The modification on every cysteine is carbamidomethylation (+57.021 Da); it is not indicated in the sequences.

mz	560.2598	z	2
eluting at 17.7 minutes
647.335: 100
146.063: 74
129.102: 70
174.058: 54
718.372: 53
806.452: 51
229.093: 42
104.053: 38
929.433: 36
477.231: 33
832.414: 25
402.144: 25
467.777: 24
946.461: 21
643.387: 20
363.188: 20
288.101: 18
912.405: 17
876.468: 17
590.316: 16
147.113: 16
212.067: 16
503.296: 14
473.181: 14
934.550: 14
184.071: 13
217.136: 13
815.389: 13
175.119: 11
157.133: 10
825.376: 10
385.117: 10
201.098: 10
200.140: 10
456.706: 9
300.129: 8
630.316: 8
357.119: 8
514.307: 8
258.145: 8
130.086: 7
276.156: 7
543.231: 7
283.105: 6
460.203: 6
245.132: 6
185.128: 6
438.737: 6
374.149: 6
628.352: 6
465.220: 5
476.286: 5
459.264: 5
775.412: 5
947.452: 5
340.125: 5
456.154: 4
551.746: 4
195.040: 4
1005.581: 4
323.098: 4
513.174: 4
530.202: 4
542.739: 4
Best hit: [+42.0106]-MNNAGLNSEK (0.99)
Modified residues: acetylation on the N-terminus
Chemical formula: C44H74N14O18S
Calculated monoisotopic mass: 1118.5026 Da
Precursor mass error: +2.2 ppm
Bonds covered: 9 of 9
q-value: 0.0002
Taxon: Mus musculus
What each peak is:
* 147.113 = y(1)
* 276.156 = y(2)
* 363.188 = y(3)
* 477.231 = y(4)
* 590.316 = y(5)
* 647.335 = y(6)
* 718.372 = y(7)
* 832.414 = y(8)
* 946.461 = y(9)
* 174.058 = b(1)
* 288.101 = b(2)
* 402.144 = b(3)
* 473.181 = b(4)
* 530.202 = b(5)
* 129.102 = y(1)-H2O
* 130.086 = y(1)-NH3
* 258.145 = y(2)-H2O
* 460.203 = y(4)-NH3
* 815.389 = y(8)-NH3
* 929.433 = y(9)-NH3
* 465.220 = y(9)-NH3++
* 385.117 = b(3)-NH3
* 456.154 = b(4)-NH3
* 513.174 = b(5)-NH3
* 146.063 = a(1)
* 374.149 = a(3)
* 551.746 = precursor-NH3++
* 201.098 = int(NN-CO)
* 229.093 = int(NN)
* 300.129 = int(NNA)
* 104.053 = M immonium

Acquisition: The sample under study is from Mus musculus. Conditions of this sample: strain: immortalized brown preadipocytes; material: conditioned medium of differentiated brown adipocytes; medium: serum-free medium, 24 h; extract: 3-kDa concentrated secreted proteins, in-gel tryptic digest. Protein cleavage by trypsin. Instrument for these spectra: Q Exactive.